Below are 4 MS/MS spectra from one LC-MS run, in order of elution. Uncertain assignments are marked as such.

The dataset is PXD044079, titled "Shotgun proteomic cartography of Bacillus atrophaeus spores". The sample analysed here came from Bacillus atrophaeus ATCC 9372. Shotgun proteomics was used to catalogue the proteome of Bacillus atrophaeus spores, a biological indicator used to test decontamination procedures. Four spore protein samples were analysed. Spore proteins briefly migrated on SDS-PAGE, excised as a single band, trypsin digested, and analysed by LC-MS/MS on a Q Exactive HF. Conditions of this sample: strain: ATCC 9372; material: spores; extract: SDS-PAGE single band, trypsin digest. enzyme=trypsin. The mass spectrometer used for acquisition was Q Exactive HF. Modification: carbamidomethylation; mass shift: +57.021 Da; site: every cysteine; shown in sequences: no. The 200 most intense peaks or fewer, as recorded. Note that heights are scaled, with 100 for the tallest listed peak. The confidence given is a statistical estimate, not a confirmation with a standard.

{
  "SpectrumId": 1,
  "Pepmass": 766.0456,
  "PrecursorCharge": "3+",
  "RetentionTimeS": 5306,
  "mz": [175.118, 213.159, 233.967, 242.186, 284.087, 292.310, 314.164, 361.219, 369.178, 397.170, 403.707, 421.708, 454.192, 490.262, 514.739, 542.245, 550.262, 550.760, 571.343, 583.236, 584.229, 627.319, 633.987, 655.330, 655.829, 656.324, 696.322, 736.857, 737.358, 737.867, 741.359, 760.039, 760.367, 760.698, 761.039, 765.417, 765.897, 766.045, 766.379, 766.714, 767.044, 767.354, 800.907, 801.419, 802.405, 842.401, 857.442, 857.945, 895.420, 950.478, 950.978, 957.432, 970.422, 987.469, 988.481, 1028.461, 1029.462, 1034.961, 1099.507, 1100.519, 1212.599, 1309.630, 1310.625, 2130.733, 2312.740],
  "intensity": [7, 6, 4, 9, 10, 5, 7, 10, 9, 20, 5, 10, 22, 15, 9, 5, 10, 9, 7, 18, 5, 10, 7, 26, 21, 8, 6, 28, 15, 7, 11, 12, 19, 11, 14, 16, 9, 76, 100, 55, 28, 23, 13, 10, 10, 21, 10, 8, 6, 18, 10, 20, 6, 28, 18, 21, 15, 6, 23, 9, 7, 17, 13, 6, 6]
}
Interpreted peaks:
ion	m/z
y1	175.118
LK internal	242.186
b3	284.087
y5²⁺	314.164
y3	361.219
a4	369.178
b4	397.170
b8-H2O²⁺	403.707
y7²⁺	421.708
b5	454.192
y4	490.262
y9²⁺	514.739
y10²⁺	550.262
y10²⁺ iso1	550.760
b6	583.236
y5	627.319
y12²⁺	655.330
y12²⁺ iso1	655.829
b7	696.322
y13²⁺	736.857
y13²⁺ iso1	737.358
y6	741.359
precursor-H2O³⁺	760.039
precursor-NH3³⁺	760.367
precursor-NH3³⁺ iso1	760.698
precursor-NH3³⁺ iso2	761.039
precursor³⁺	766.045
precursor³⁺ iso1	766.379
precursor³⁺ iso2	766.714
precursor³⁺ iso3	767.044
y14²⁺	800.907
y7	842.401
y15²⁺	857.442
y15²⁺ iso1	857.945
b17-NH3²⁺	895.420
y17²⁺	950.478
y17²⁺ iso1	950.978
y8	957.432
b9	987.469
y9	1028.461
y9 iso1	1029.462
y10	1099.507
y10 iso1	1100.519
y11	1212.599
y12	1309.630
y12 iso1	1310.625
Proposed sequence: EN(-nh3)GLGELKYPLAADTNHEVSR - 70%

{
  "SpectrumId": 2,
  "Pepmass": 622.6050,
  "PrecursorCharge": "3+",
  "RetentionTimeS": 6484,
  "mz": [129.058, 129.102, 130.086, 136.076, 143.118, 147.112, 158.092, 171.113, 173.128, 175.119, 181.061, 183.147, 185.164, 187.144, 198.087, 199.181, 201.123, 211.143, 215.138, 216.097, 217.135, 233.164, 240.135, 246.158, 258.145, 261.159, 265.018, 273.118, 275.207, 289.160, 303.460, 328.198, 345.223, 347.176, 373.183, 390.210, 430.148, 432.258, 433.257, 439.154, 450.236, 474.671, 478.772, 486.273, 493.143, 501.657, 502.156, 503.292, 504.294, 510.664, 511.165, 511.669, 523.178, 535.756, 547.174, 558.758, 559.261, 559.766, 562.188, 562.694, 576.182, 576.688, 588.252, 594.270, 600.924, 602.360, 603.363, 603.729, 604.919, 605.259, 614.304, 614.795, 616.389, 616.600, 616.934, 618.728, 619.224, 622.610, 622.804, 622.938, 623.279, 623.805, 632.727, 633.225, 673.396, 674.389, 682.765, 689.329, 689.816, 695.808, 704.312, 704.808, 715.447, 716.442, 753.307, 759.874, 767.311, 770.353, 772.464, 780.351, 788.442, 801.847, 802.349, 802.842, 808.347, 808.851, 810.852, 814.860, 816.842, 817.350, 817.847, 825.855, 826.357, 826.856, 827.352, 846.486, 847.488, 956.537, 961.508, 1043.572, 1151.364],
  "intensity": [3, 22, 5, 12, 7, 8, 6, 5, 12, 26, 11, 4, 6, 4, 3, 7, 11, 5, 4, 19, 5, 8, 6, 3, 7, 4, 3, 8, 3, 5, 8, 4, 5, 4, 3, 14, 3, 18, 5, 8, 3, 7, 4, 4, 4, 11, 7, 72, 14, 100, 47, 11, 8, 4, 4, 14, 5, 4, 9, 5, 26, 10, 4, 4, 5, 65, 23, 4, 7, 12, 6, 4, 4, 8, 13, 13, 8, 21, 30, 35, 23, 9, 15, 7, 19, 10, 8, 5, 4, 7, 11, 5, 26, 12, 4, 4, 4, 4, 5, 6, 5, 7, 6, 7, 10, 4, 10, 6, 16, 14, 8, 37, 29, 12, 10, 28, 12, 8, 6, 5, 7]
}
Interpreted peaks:
ion	m/z
y1-NH3	158.092
y1	175.119
b2-H2O	198.087
b2	216.097
VAS-H2O internal	240.135
VAS internal	258.145
b3	273.118
y3-NH3	328.198
y3	345.223
y4	432.258
y4 iso1	433.257
y5	503.292
y5 iso1	504.294
y6	602.360
y6 iso1	603.363
precursor-H2O³⁺	616.600
precursor-NH3³⁺	616.934
y13-NH3²⁺	695.808
y13²⁺	704.312
y13²⁺ iso1	704.808
y7	715.447
y14-NH3²⁺	753.307
y16-H2O²⁺	816.842
y16-H2O²⁺ iso1	817.350
y16-H2O²⁺ iso2	817.847
y16²⁺	825.855
y16²⁺ iso1	826.357
y16²⁺ iso2	826.856
y16²⁺ iso3	827.352
y8	846.486
y8 iso1	847.488
b11	1151.364
Proposed sequence: SQGADSSSFDMIVASGLR with a calcium ion in place of two protons (+37.947 Da) (unlocalised) - 90%

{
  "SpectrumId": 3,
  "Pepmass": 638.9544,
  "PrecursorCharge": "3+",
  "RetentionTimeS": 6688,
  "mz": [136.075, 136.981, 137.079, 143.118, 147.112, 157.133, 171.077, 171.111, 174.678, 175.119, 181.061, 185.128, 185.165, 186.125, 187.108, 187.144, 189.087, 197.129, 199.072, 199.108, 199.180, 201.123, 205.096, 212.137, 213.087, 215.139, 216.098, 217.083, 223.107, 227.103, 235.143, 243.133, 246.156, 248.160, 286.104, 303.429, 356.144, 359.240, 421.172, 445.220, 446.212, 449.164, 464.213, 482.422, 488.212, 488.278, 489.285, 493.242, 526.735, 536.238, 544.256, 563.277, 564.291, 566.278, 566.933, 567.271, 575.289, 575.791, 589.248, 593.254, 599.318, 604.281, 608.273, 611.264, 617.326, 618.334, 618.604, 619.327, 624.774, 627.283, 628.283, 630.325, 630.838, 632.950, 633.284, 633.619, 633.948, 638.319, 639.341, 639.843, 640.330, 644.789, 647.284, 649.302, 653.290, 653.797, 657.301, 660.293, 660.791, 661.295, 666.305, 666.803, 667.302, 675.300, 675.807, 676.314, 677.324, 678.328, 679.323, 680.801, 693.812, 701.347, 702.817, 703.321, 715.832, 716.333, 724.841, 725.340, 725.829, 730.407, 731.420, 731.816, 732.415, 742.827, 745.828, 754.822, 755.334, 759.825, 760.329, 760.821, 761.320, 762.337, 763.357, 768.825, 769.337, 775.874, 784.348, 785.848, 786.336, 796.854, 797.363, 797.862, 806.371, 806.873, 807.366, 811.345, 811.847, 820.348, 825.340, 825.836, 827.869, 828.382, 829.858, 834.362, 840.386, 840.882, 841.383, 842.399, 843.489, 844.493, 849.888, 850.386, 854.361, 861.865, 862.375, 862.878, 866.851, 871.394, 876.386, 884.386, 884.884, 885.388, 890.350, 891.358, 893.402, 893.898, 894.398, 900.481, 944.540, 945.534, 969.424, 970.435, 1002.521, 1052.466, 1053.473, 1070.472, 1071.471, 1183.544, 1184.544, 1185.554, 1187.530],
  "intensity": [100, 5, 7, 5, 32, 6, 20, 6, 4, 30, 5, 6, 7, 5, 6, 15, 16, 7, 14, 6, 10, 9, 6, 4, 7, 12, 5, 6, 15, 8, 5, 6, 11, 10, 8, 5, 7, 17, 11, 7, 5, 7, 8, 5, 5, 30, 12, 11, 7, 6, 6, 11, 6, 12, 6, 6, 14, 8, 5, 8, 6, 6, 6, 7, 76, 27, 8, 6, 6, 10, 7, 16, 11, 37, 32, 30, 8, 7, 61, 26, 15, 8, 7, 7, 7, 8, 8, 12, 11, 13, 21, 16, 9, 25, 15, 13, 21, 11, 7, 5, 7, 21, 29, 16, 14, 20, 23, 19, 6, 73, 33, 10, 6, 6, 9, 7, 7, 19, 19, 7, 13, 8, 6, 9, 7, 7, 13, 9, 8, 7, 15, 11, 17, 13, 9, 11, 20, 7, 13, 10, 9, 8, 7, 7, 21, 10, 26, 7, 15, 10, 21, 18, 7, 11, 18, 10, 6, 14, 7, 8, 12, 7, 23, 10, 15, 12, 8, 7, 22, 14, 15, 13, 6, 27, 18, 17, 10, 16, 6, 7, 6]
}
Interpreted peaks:
ion	m/z
imm Y	136.075
imm Y iso1	137.079
y1	147.112
a2	189.087
b2-H2O	199.072
b2	217.083
y2	248.160
b3-H2O	286.104
b4-H2O	449.164
y5	493.242
precursor-H2O³⁺	632.950
precursor-H2O³⁺ iso1	633.284
precursor-H2O³⁺ iso2	633.619
y13-H2O²⁺	666.305
y13-H2O²⁺ iso1	666.803
y13-H2O²⁺ iso2	667.302
y13²⁺	675.300
y13²⁺ iso1	675.807
y13²⁺ iso2	676.314
y14-H2O²⁺	715.832
y14-NH3²⁺	716.333
y14²⁺	724.841
y14²⁺ iso1	725.340
y15-H2O²⁺	797.363
y15-H2O²⁺ iso1	797.862
y15²⁺	806.371
y15²⁺ iso1	806.873
y16²⁺	849.888
y16²⁺ iso1	850.386
y17-NH3²⁺	884.884
y17-NH3²⁺ iso1	885.388
y17²⁺	893.402
y17²⁺ iso1	893.898
y17²⁺ iso2	894.398
Proposed sequence: ESSYVTGITLFADGGMTK and a calcium ion in place of two protons (+37.947 Da), position not fixed by the fragments - 40%

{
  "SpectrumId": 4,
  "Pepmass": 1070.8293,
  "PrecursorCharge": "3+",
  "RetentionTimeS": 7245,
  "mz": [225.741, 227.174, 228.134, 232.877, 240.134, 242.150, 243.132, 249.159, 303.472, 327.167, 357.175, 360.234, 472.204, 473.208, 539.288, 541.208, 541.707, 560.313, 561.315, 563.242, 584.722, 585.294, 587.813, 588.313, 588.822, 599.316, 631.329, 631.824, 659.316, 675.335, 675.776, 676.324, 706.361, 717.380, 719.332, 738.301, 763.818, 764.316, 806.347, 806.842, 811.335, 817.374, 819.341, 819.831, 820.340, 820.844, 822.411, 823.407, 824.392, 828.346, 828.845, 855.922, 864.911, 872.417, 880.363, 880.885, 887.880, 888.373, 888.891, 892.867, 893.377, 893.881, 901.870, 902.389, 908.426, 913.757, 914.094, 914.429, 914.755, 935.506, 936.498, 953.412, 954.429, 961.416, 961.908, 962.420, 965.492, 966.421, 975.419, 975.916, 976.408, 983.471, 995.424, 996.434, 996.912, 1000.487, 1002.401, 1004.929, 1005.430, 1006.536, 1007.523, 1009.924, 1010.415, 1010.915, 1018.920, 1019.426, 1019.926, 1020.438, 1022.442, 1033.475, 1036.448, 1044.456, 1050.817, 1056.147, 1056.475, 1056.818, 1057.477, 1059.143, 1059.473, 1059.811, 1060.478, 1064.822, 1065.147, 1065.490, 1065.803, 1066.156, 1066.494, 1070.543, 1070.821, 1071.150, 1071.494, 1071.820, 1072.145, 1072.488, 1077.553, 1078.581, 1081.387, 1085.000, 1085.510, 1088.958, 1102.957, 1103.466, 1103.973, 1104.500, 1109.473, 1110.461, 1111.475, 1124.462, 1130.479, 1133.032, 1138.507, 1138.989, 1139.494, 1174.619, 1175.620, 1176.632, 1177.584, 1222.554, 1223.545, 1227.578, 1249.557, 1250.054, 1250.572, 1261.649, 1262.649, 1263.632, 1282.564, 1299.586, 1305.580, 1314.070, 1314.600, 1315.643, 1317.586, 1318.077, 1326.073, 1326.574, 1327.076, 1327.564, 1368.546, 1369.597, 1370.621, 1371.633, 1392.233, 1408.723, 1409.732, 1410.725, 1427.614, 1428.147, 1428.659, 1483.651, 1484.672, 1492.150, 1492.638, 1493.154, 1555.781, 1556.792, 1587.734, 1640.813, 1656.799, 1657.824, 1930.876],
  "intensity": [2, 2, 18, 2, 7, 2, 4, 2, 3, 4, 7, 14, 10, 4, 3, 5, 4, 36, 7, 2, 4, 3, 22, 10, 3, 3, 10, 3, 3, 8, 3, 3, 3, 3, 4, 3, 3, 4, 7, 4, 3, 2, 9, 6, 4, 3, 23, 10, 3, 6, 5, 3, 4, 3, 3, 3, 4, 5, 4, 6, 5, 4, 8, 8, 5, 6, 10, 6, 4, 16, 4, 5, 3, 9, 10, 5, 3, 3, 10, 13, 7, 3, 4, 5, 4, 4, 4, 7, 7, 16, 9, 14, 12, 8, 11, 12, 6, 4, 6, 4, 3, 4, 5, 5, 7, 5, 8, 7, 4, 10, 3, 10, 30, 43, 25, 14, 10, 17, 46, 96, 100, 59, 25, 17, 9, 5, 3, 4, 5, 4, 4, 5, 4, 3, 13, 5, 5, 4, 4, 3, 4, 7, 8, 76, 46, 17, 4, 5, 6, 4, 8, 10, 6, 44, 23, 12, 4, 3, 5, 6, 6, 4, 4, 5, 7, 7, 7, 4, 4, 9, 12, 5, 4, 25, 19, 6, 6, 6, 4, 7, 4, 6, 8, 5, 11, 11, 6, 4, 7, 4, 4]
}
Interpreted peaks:
ion	m/z
b2	228.134
PAA internal	240.134
LQ internal	242.150
LE internal	243.132
SPAA internal	327.167
b3	357.175
y3	360.234
b4	472.204
b4 iso1	473.208
y10²⁺	539.288
y5	560.313
y5 iso1	561.315
b5	585.294
y11²⁺	587.813
y11²⁺ iso1	588.313
y12²⁺	631.329
y6	675.335
y7	822.411
y7 iso1	823.407
y8	935.506
y17²⁺	965.492
y9	1006.536
precursor-H2O³⁺	1064.822
precursor-NH3³⁺	1065.147
precursor-NH3³⁺ iso1	1065.490
precursor³⁺	1070.821
precursor³⁺ iso1	1071.150
precursor³⁺ iso2	1071.494
precursor³⁺ iso3	1071.820
y10	1077.553
y20-H2O²⁺	1133.032
y11	1174.619
y11 iso1	1175.620
y11 iso2	1176.632
y22²⁺	1249.557
y22²⁺ iso1	1250.054
y12	1261.649
y12 iso1	1262.649
b12	1368.546
y13	1408.723
y13 iso1	1409.732
y13 iso2	1410.725
y26-NH3²⁺	1483.651
y26²⁺	1492.150
y14	1555.781
y14 iso1	1556.792
Proposed sequence: NLEDLQNTDSISWTFFSPAAIFDAEGKR plus a calcium ion in place of two protons (+37.947 Da), site not determined - 90%